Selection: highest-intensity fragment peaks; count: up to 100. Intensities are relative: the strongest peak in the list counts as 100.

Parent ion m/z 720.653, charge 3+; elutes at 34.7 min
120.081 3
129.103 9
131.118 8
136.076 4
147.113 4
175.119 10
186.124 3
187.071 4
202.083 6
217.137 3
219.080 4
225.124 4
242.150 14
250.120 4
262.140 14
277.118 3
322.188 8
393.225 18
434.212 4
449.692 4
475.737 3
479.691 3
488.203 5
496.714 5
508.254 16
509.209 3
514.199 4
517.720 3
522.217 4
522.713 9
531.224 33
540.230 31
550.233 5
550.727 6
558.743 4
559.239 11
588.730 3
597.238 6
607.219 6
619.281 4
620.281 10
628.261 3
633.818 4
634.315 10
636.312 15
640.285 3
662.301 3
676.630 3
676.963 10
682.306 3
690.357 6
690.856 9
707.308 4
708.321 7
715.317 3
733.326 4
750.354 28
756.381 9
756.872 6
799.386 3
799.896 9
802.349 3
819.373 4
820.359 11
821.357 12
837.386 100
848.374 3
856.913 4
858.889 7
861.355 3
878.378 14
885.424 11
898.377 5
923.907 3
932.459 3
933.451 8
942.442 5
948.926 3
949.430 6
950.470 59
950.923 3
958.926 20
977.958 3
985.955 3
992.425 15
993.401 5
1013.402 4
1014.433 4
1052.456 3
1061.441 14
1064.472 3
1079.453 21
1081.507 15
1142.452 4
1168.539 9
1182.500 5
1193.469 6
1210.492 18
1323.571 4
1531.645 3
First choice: NYRADSNGNSMLSNQDAFR
Match confidence: almost certain
Modified residues: none; Formula: C87H134N30O33S; Theoretical neutral mass: 2158.9450 Da; Matched intensity: 63%; Source protein: Differentially expressed in FDCP 6 homolog (DEF6, Q9H4E7); Protein positions: 102-120; Protein's organism: Homo sapiens
Assigned peaks: y7 837.386; y8 950.470; b10-H2O 2+ 531.224; b10 2+ 540.230; y6 750.354; b10 1079.453; y3 393.225; b11 1210.492; y4 508.254; y9 1081.507; y5 636.312; b9 992.425; b10-H2O 1061.441; b8 878.378; b7 821.357; y7-NH3 820.359; b5 620.281; y1 175.119; y10 1168.539; y8-NH3 933.451; y2 322.188; b11-NH3 1193.469; int(SN) 202.083; b11-NH3 2+ 597.238; a11 1182.500; b9-NH3 2+ 488.203; b9 2+ 496.714; a2 250.120; int(AD) 187.071; int(SM) 219.080; y7-H2O 819.373; b6 707.308; immonium Y 136.076; b3 434.212; y5-NH3 619.281; y6-NH3 733.326; b12 1323.571; y8-H2O 932.459; immonium F 120.081; b8-NH3 861.355; y8 2+ 475.737

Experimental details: organism=Homo sapiens. Protease used: trypsin. The peptide ions were fragmented by HCD.